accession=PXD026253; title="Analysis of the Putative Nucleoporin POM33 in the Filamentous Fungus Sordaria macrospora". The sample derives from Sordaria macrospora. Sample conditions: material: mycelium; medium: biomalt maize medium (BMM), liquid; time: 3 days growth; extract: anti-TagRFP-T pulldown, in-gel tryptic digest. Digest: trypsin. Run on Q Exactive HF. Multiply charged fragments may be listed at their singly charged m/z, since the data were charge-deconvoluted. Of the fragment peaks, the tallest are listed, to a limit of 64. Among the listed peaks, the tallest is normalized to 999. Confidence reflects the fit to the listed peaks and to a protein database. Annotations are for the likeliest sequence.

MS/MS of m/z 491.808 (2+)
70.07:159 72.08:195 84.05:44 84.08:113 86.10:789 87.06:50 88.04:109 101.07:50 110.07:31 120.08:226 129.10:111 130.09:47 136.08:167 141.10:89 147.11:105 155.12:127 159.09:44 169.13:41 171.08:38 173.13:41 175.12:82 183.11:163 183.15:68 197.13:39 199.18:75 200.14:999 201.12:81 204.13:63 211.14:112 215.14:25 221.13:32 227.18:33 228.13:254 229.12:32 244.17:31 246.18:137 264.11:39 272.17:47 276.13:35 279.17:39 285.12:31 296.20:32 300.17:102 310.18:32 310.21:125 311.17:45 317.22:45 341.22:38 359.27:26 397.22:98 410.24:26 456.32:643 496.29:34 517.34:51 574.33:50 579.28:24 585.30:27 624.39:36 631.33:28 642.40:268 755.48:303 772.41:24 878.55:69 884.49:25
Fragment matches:
200.14: a2
86.10: imm(L/I)
456.32: y4
755.48: y6
642.40: y5
228.13: b2
72.08: imm(V)
70.07: imm(P)
246.18: y2
310.21: int(PIV)
84.08: imm(K-NH3)
211.14: int(PI)
129.10: y1-H2O
147.11: y1
300.17: int(IW)
397.22: int(IWP)
199.18: int(II-CO)
183.15: int(PI-CO)
87.06: a1
272.17: int(IW-CO)
130.09: y1-NH3
159.09: imm(W)
341.22: b3
496.29: int(WPIV)
227.18: int(II)
359.27: y3
Possible identities:
  NIIWPIVK (very high)
Mods: none | Molecular formula: C49H79N11O10 | Explained intensity: 70% | Backbone bonds with an ion: 6 of 7 | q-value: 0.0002 | Source protein: Glucoamylase (SMACR_06215, A0A8S8ZMJ2) | Residues: 225-232 | Protein's organism: Sordaria macrospora | Residues the ladder does not order: N1-I2